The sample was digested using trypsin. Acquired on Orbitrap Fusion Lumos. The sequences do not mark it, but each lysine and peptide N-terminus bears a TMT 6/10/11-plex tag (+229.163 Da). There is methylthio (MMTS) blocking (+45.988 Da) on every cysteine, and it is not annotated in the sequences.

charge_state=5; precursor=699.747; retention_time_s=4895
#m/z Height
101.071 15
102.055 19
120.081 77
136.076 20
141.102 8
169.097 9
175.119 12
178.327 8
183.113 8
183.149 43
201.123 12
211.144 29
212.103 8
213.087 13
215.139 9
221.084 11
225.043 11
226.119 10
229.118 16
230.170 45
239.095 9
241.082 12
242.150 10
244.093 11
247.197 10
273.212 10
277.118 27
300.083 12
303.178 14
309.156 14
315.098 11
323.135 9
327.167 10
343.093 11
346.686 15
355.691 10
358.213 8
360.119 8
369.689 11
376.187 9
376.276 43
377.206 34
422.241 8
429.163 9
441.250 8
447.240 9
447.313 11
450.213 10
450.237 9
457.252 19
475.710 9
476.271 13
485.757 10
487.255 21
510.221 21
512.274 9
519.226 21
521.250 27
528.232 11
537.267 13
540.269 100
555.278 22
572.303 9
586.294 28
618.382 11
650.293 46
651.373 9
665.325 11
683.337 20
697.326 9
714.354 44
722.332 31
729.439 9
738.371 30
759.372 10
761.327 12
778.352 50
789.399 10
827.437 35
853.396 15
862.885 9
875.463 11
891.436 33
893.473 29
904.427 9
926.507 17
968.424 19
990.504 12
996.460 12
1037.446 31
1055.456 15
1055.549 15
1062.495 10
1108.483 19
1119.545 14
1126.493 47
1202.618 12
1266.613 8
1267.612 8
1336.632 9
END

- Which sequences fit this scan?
  M[+15.9949]YPTDDSAPLPAGTLDQPLFEVIQEAM[+15.9949]QR (confident, 99%)

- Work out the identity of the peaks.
  imm. Q (101.071), imm. E (102.055), imm. F (120.081), imm. Y (136.076), y1 (175.119), internal-PAG (226.119), whole tag (230.170), y2 (303.178), internal-PAGT (327.167), internal-PLF (358.213), internal-FEV (376.187), b1 (377.206), internal-PTDD (429.163), y3 (450.213), y4-CH4SO (457.252), b2-CH4SO (476.271), internal-PLFE (487.255), a2 (512.274), y4 (521.250), b2 (540.269), internal-PAGTLD (555.278), y5-CH4SO (586.294), y5 (650.293), y6-CH4SO (714.354), b4 (738.371), y6-NH3 (761.327), y6 (778.352), b5-CH4SO (789.399), y7-CH4SO (827.437), b5 (853.396), y7 (891.436), b6-CH4SO (904.427), y8-CH4SO (926.507), b6 (968.424), y8 (990.504), b7-H2O (1037.446), b7 (1055.456), y9-CH4SO (1055.549), b8-CH4SO (1062.495), b8-H2O (1108.483), y9 (1119.545), b8 (1126.493), y10-CH4SO (1202.618), y10 (1266.613), y10 13C (1267.612), b10 (1336.632)

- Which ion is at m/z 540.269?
  The identity of the m/z 540.269 peak is b2: the first 2 residues (MY), charge 1+.

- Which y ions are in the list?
  y1, y2, y3, y4, y5, y6, y7, y8, y9 and y10.